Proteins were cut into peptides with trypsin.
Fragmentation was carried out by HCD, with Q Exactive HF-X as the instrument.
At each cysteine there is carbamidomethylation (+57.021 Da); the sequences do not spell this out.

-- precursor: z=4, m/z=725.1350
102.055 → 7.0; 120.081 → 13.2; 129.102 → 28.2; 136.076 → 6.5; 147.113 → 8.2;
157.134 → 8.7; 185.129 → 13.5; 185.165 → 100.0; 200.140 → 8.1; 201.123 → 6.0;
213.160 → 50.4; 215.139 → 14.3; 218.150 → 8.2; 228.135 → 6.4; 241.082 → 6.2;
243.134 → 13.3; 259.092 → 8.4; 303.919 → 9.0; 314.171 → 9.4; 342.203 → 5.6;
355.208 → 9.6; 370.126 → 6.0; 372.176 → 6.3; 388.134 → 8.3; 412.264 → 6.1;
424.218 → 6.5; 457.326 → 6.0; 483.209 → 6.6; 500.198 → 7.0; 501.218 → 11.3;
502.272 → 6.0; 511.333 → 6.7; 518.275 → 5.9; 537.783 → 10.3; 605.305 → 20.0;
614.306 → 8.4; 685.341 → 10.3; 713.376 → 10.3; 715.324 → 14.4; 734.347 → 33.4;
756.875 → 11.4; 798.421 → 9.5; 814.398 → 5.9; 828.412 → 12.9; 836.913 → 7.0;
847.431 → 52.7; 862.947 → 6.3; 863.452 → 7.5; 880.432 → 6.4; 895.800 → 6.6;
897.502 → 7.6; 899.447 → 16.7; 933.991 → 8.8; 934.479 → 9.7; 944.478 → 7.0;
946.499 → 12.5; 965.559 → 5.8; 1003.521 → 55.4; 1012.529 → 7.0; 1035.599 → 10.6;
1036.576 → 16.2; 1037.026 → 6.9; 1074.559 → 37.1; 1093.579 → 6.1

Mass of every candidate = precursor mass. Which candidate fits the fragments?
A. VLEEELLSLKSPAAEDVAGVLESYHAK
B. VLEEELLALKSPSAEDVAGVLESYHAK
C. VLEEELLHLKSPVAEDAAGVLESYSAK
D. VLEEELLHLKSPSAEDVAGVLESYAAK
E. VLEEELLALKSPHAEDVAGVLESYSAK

Option B: VLEEELLALKSPSAEDVAGVLESYHAK. Matched b and y ions stand at 18 for A, 21 for B, 7 for C, 7 for D and 10 for E.

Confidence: 99%
Ion assignments: immonium E (102.055), y1-18 (129.102), immonium Y (136.076), y1 (147.113), internal LA-28 (157.134), internal LA (185.129), a2 (185.165), y2-18 (200.140), y2-17 (201.123), b2 (213.160), internal LE-28 (215.139), y2 (218.150), internal VAG (228.135), internal EE-18 (241.082), internal LE (243.134), internal EE (259.092), b3 (342.203), y3 (355.208), internal EEE-18 (370.126), internal LEE (372.176), internal EEE (388.134), y7(2+) (424.218), internal PSAED (500.198), internal LEEE (501.218), y4 (518.275), y10(2+) (537.783), y5 (605.305), b6 (713.376), y6 (734.347), y16(2+) (836.913), y7 (847.431), b16(2+) (862.947), b16(2+) M+1 (863.452), y17(2+) (880.432), y25(3+) (895.800), b8 (897.502), y18(2+) (944.478), y8 (946.499), y9 (1003.521), y10 (1074.559)